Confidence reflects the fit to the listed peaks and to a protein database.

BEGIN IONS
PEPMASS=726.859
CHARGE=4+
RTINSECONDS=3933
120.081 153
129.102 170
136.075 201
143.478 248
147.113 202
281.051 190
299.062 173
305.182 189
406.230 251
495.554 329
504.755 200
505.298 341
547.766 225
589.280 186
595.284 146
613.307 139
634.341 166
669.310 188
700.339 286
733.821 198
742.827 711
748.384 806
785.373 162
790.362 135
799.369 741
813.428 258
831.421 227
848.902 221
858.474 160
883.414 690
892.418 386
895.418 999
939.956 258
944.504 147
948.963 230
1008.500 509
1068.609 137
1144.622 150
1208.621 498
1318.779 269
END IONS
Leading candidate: EFDNK[+58.0055]GVRDYAMIVSLLM[+15.9949]NEVTSAK
Conf.: weak, 60%
Also possible: none found
Observed mass: 2903.407 Da
Peak assignments: 147.113 [y1]; 305.182 [y3]; 406.230 [y4]; 505.298 [y5]; 634.341 [y6]; 748.384 [y7]; 895.418 [y8]; 1008.500 [y9]; 504.755 [y9(2+)]; 1208.621 [y11]; 742.827 [b12(2+)]; 495.554 [b12(3+)]; 799.369 [b13(2+)]; 848.902 [b14(2+)]; 892.418 [b15(2+)]; 595.284 [b15(3+)]; 948.963 [b16(2+)]; 129.102 [y1-H2O]; 831.421 [y8-CH4SO]; 944.504 [y9-CH4SO]; 1144.622 [y11-CH4SO]; 733.821 [b12-H2O(2+)]; 790.362 [b13-H2O(2+)]; 883.414 [b15-H2O(2+)]; 939.956 [b16-H2O(2+)]; 120.081 [Imm-F]; 136.075 [Imm-Y]

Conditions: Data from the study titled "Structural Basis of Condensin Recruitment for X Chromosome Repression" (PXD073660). The analysed material came from Caenorhabditis elegans. Recorded for this sample: treatment: BS3 cross-linking; dose: 0.5 mM BS3; extract: in-gel trypsin digest of cross-linked bands. Peptides were produced with trypsin as the protease. Acquisition was done on Orbitrap Ascend.